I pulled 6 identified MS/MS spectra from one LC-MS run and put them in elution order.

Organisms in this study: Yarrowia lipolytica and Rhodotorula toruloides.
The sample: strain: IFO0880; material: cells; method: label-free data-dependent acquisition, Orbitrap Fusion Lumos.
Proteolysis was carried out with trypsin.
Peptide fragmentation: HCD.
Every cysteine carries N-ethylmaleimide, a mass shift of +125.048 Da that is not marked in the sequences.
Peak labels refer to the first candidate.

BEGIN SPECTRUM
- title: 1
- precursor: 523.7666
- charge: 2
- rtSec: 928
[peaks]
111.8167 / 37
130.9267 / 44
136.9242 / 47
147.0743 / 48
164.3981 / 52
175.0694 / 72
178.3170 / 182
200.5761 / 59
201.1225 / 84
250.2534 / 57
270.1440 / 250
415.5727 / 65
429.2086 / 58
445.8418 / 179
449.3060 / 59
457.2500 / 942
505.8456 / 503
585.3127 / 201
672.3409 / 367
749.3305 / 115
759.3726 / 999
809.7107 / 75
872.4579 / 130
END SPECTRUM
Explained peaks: 147.0743: a2; 175.0694: b2; 201.1225: int(SI); 270.1440: b3-18; 457.2500: y5; 585.3127: y6; 672.3409: y7; 759.3726: y8; 872.4579: y9
Sequence: SSISSQPGAGR
Conf.: 98%
Alternative assignments: none close

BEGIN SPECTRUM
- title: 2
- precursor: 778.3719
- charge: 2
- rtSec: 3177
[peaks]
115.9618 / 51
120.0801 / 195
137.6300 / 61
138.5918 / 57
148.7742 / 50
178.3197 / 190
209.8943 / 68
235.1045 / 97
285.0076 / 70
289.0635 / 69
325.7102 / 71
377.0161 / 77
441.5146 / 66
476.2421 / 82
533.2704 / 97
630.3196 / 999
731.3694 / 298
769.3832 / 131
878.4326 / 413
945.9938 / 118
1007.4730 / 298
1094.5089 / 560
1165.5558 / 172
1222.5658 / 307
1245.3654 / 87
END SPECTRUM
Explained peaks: 120.0801: Imm-F; 235.1045: b2; 476.2421: y6; 533.2704: y7; 630.3196: y8; 731.3694: y9; 878.4326: y10; 1007.4730: y11; 1094.5089: y12; 1165.5558: y13; 1222.5658: y14
Sequence: FSVGASEFTPGGAGSGK
Conf.: 99%
Alternative assignments: none close

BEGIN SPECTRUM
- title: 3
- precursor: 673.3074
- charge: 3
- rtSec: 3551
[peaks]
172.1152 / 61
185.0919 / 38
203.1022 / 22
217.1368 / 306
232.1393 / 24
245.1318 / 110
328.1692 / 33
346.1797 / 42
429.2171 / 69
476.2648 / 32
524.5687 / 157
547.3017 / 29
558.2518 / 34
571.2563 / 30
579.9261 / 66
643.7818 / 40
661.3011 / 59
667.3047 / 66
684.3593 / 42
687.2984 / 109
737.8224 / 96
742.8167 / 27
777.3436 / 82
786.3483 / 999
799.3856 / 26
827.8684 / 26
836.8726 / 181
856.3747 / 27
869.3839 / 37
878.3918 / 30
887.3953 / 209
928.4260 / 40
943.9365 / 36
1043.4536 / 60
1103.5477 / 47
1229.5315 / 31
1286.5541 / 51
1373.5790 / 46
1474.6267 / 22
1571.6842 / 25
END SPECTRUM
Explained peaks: 185.0919: int(TT-18); 203.1022: int(TT); 217.1368: a2; 232.1393: y2; 245.1318: b2; 328.1692: b3-18; 346.1797: b3; 429.2171: b4-18; 476.2648: y4; 547.3017: y5; 558.2518: y15(3+); 643.7818: y11(2+); 667.3047: parent-18(3+); 684.3593: y6; 687.2984: y12(2+); 737.8224: y13(2+); 777.3436: y14-18(2+); 786.3483: y14(2+); 799.3856: y7; 827.8684: y15-18(2+); 836.8726: y15(2+); 878.3918: y16-18(2+); 887.3953: y16(2+); 928.4260: y8; 943.9365: y17(2+); 1043.4536: y9; 1229.5315: y10; 1286.5541: y11; 1373.5790: y12; 1474.6267: y13; 1571.6842: y14
Sequence: MLTTPTSGWDEDHAMLGR
Conf.: 99%
Alternative assignments: none close

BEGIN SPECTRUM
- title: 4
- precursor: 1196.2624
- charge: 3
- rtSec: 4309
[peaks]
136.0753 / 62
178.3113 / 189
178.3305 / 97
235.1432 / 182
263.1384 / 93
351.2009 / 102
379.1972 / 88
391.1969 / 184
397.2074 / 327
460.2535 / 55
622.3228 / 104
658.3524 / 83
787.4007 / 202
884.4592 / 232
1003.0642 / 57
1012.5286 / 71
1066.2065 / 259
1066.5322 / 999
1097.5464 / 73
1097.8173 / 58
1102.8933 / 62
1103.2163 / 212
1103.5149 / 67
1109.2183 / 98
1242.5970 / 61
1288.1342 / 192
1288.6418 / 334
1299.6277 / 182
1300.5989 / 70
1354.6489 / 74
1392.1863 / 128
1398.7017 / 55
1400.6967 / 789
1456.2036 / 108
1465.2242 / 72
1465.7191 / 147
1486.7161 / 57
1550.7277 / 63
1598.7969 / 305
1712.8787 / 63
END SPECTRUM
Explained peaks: 136.0753: Imm-Y; 235.1432: a2; 263.1384: b2; 391.1969: b3; 397.2074: int(PGLE); 460.2535: y5; 658.3524: b6; 787.4007: b7; 884.4592: b8; 1012.5286: b10; 1066.2065: y33(3+); 1242.5970: y13; 1288.1342: b25(2+); 1288.6418: b25(2+) M+1; 1299.6277: y14; 1392.1863: b27-17(2+); 1398.7017: y15; 1400.6967: b27(2+); 1456.2036: y30-18(2+); 1465.2242: y30(2+); 1465.7191: y30(2+) M+1; 1598.7969: y17
Sequence: YVQPGLEPGAPAVDSLEQHLSVGTEQPAANAGGQAK
Conf.: 90%
Alternative assignments: none close

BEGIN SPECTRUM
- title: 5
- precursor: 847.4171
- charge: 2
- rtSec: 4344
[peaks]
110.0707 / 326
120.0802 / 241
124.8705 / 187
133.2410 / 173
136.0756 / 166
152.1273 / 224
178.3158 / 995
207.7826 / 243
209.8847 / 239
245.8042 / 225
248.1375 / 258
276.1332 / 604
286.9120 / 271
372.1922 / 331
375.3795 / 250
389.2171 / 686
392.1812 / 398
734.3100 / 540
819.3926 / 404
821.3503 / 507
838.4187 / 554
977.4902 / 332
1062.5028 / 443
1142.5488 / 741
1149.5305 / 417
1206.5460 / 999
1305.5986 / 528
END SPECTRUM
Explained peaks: 120.0802: Imm-F; 248.1375: a2; 276.1332: b2; 372.1922: b3-17; 389.2171: b3; 821.3503: y6; 1142.5488: y11-64; 1149.5305: y10; 1206.5460: y11
Sequence: QFLVGSGAIGCEM(+15.99)LK
Conf.: 90%
Alternative assignments: none close

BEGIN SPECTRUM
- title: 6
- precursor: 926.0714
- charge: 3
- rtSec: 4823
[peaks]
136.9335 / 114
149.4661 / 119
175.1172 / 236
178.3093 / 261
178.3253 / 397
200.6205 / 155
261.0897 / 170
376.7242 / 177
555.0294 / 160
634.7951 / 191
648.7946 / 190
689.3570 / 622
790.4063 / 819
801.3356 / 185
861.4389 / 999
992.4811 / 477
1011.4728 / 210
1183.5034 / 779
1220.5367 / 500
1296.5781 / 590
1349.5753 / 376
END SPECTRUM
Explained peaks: 175.1172: y1; 261.0897: int(ME); 648.7946: b12(2+); 689.3570: y6; 790.4063: y7; 861.4389: y8; 992.4811: y9; 1183.5034: b11; 1220.5367: y10; 1296.5781: b12; 1349.5753: y11
Sequence: ANEPHAYLDGDIMECMATSDNVVR
Conf.: 90%
Alternative assignments: none close